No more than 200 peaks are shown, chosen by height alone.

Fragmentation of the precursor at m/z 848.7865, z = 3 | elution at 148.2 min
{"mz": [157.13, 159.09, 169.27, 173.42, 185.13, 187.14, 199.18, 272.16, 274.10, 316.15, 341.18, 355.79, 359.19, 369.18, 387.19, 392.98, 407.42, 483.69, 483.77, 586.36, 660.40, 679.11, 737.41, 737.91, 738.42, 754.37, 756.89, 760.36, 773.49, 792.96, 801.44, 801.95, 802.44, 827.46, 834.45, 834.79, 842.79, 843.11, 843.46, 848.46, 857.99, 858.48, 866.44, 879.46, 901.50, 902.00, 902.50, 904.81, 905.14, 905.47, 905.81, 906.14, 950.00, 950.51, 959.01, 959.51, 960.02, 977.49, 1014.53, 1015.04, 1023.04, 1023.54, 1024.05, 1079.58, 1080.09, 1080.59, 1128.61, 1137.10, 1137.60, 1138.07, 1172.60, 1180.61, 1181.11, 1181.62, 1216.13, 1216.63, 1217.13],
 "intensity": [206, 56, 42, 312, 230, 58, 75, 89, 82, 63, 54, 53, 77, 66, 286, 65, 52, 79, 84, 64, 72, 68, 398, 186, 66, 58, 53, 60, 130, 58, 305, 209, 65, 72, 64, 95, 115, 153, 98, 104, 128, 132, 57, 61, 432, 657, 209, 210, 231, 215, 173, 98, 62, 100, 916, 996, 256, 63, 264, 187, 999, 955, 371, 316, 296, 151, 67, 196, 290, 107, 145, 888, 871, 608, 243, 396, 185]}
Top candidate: IASDLQDSLQGNMREIIGTLTLR [99%]
Modified residues: none
Matched intensity: 82%
Backbone bonds with an ion: 13 of 22
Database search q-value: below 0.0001
Precursor neutral mass: 2543.338 Da
Order not shown by the fragments: G11-M13, R14-I16, G18-R23
Peak identities: 660.40 = y6; 773.49 = y7; 586.36 = y10^2+; 737.41 = y13^2+; 801.44 = y14^2+; 857.99 = y15^2+; 901.50 = y16^2+; 959.01 = y17^2+; 1023.04 = y18^2+; 1079.58 = y19^2+; 1137.10 = y20^2+; 1180.61 = y21^2+; 1216.13 = y22^2+; 185.13 = b2; 272.16 = b3; 387.19 = b4; 950.00 = y17-18^2+; 950.51 = y17-17^2+; 1014.53 = y18-17^2+; 369.18 = b4-18; 157.13 = a2; 359.19 = a4; 842.79 = precursor-18^3+; 843.11 = precursor-17^3+; 274.10 = internal ASD; 316.15 = internal SDL; 737.91 = y13^2+ 13C; 738.42 = y13^2+ 13C2; 801.95 = y14^2+ 13C; 858.48 = y15^2+ 13C; 902.00 = y16^2+ 13C; 902.50 = y16^2+ 13C2; 959.51 = y17^2+ 13C; 960.02 = y17^2+ 13C2; 1015.04 = y18-17^2+ 13C; 1023.54 = y18^2+ 13C; 1024.05 = y18^2+ 13C2; 1080.09 = y19^2+ 13C; 1080.59 = y19^2+ 13C2; 1137.60 = y20^2+ 13C; 1181.11 = y21^2+ 13C; 1181.62 = y21^2+ 13C2; 1216.63 = y22^2+ 13C; 1217.13 = y22^2+ 13C2

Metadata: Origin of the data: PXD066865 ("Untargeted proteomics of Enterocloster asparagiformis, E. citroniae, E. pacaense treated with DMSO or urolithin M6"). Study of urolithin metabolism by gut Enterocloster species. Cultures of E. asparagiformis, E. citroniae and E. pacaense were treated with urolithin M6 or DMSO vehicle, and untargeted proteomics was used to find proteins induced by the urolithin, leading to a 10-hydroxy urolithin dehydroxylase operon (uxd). Conditions of this sample: material: cell lysate; treatment: vehicle (DMSO); time: 4 h. Protease used: trypsin. Instrument: Orbitrap Fusion.